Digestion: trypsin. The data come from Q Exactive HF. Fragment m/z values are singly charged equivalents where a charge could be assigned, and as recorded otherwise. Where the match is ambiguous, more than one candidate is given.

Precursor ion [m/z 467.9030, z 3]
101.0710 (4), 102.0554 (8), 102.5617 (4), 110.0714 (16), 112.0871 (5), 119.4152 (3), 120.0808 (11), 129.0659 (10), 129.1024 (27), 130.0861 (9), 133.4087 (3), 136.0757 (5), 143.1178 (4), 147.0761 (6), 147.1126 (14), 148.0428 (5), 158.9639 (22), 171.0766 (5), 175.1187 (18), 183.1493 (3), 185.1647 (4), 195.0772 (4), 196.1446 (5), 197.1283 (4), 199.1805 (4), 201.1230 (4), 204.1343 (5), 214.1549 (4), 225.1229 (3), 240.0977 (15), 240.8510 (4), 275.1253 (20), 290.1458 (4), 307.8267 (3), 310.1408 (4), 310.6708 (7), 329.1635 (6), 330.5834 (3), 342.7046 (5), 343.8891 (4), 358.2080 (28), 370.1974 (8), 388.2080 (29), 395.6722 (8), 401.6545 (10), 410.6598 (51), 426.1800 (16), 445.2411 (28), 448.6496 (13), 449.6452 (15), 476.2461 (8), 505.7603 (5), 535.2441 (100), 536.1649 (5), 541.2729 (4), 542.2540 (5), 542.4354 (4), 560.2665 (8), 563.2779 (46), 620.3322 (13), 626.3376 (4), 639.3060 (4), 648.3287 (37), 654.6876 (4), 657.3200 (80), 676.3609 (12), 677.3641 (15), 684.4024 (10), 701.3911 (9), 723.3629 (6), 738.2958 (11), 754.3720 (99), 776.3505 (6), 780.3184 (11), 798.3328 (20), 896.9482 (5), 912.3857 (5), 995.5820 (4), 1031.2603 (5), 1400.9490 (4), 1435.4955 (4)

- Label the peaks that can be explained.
  imm. H 110.0714
y1-H2O 129.1024
y1-NH3 130.0861
y1 147.1126
y2 204.1343
b2 275.1253
PPD internal 310.1408
y7^2 329.1635
y4 358.2080
b3-H2O 370.1974
b3 388.2080
y5 445.2411
b4 535.2441
y6-H2O 542.2540
y6 560.2665
a5 620.3322
y7-H2O 639.3060
b5 648.3287
y7 657.3200
y8 754.3720

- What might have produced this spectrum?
    HHIM[+15.9949]LPPDSPGGK (confidence 99%)